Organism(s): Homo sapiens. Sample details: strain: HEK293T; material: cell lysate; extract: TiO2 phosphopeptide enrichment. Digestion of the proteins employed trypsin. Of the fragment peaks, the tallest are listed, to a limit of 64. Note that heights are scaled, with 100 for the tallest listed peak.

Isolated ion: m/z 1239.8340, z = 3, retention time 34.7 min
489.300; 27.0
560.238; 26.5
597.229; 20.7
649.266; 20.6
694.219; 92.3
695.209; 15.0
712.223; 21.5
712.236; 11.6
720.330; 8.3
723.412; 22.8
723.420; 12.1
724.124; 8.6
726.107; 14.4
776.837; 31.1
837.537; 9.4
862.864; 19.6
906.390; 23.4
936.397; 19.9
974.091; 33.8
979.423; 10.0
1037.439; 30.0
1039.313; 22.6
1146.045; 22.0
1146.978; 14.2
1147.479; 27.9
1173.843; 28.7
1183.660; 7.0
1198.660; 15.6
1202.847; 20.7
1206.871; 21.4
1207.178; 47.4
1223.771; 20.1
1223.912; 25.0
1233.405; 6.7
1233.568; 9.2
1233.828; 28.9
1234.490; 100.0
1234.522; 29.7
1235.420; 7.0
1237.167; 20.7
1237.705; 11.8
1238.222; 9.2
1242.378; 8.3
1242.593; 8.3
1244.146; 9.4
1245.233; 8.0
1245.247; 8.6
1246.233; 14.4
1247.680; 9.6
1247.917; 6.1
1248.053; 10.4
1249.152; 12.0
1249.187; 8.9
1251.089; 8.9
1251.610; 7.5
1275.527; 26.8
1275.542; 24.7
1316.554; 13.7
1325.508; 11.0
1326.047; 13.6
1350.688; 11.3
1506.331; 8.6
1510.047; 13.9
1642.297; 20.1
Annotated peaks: 489.300 (y5), 723.412 (y7 +PH), 776.837 (y14++), 862.864 (y16++ +GD), 906.390 (y17++ +S), 1146.978 (y22++), 1275.527 (y24++ +QE), 712.236 (b7), 1316.554 (y25-NH3++), 694.219 (b7-H2O), 695.209 (b7-NH3), 1207.178 (prec-H3PO4+++), 1233.828 (prec-H2O+++), 1147.479 (y22++ isotope)
Hits:
- QGSGS(+79.97)SQPMEVQEGYGFGSGDDPY(+79.97)SSAEPHVSGVK (15%)
- QGS(+79.97)GSSQPMEVQEGYGFGSGDDPY(+79.97)SSAEPHVSGVK (10%)
- QGSGSS(+79.97)QPMEVQEGYGFGSGDDPY(+79.97)SSAEPHVSGVK (5%)
- QGSGS(+79.97)SQPMEVQEGYGFGSGDDPYSS(+79.97)AEPHVSGVK (5%)
Localization is not certain.
Observed mass: 3716.480 Da